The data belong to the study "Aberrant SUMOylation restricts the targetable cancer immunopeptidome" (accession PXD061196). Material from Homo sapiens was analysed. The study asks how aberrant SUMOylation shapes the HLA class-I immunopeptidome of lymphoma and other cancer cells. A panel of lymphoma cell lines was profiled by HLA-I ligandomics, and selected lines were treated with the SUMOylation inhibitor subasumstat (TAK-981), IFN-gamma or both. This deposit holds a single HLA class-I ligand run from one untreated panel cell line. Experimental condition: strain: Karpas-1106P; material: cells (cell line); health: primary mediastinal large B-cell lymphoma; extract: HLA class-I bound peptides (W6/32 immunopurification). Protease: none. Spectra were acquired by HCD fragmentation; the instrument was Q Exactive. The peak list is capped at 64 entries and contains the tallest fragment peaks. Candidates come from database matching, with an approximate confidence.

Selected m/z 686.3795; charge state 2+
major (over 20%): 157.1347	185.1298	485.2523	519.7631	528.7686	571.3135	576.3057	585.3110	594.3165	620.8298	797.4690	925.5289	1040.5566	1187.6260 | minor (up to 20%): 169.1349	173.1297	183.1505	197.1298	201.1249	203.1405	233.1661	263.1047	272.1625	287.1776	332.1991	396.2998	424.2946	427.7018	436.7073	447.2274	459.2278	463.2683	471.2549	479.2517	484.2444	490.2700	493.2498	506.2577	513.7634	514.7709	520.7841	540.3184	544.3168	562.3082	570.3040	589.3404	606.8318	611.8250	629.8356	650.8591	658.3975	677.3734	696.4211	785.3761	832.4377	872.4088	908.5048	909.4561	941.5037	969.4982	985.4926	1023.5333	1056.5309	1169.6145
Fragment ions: 203.1405 -> y2, 540.3184 -> y5, 696.4211 -> y6, 797.4690 -> y7, 925.5289 -> y8, 463.2683 -> y8^2+, 1040.5566 -> y9, 520.7841 -> y9^2+, 1187.6260 -> y10, 594.3165 -> y10^2+, 650.8591 -> y11^2+, 185.1298 -> b2, 332.1991 -> b3, 447.2274 -> b4, 832.4377 -> b7, 969.4982 -> b8, 485.2523 -> b8^2+, 1056.5309 -> b9, 528.7686 -> b9^2+, 1169.6145 -> b10, 585.3110 -> b10^2+, 620.8298 -> b11^2+, 908.5048 -> y8-17, 1023.5333 -> y9-17, 519.7631 -> b9-18^2+, 576.3057 -> b10-18^2+, 611.8250 -> b11-18^2+, 157.1347 -> a2, 941.5037 -> a8, 677.3734 -> prec-18^2+, 173.1297 -> internal SL-28, 201.1249 -> internal SL, 263.1047 -> internal FD, 272.1625 -> internal SLA
Call: ALFDQTRHSLAL [99%]
Mods: none; Elemental formula: C61H98N18O18; Cleavages seen: 11 of 11; Protein: Nucleoporin NUP188 (NUP188, Q5SRE5); Protein's organism: Homo sapiens; Observed mass: 1370.744 Da; Order taken from the database: none